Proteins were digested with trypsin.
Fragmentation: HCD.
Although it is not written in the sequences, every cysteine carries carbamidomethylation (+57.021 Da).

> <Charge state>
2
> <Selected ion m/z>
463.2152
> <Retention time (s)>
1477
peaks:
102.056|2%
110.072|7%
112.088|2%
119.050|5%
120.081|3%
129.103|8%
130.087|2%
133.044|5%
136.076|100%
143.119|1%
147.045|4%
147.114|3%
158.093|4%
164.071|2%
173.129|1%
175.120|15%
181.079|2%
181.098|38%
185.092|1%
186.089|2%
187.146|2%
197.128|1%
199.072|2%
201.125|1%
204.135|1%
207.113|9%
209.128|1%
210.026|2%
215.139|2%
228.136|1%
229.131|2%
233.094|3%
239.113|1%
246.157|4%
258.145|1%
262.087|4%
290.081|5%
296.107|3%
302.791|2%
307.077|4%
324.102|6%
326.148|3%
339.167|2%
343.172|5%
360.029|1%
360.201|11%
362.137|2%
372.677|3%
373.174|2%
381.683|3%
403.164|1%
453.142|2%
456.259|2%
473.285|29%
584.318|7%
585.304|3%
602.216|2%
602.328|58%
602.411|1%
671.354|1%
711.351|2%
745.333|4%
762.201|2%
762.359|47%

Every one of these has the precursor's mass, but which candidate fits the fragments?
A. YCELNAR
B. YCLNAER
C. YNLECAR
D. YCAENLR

Answer: A (YCELNAR). The counts of b and y ions that match are 9 for A, 5 for B, 4 for C and 5 for D.

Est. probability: 99%
Ions assigned: 102.06: immonium E, 112.09: immonium R-NH3, 133.04: immonium C(cam), 136.08: immonium Y, 158.09: y1-NH3, 175.12: y1, 186.09: NA internal, 228.14: LN internal, 229.13: y2-NH3, 246.16: y2, 262.09: CE-CO internal, 290.08: CE internal, 296.11: a2, 324.10: b2, 343.17: y3-NH3, 360.20: y3, 372.68: y6-H2O²⁺, 373.17: y6-NH3²⁺, 381.68: y6²⁺, 403.16: CEL internal, 453.14: b3, 456.26: y4-NH3, 473.29: y4, 584.32: y5-H2O, 585.30: y5-NH3, 602.33: y5, 745.33: y6-NH3, 762.36: y6